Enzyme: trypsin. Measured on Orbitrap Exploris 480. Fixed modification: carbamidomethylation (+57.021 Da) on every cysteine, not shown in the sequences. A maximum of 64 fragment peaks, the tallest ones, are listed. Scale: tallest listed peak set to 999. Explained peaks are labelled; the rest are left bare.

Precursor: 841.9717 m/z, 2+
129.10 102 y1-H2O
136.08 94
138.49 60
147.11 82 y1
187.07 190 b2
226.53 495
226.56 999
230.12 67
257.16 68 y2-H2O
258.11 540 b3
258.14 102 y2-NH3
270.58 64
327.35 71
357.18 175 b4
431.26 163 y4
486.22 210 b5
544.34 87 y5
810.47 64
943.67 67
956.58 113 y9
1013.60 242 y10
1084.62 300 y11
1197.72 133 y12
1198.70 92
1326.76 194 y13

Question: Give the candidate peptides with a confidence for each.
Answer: DAAVEIAGGLLELGVQK
How sure: almost certain, 99%

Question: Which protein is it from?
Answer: AMP-dependent synthetase/ligase domain-containing protein (FOMPIDRAFT_1025485, S8DUH5, Fomitopsis schrenkii), residues 61 to 77.

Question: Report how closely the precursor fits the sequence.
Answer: The calculated value is m/z 841.9698, and the resulting error is +2.3 ppm.

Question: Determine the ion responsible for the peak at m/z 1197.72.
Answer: m/z 1197.72 is y12: the last 12 residues (IAGGLLELGVQK), charge 1+.

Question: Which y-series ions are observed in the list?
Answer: y1, y4, y5, y9, y10, y11, y12 and y13.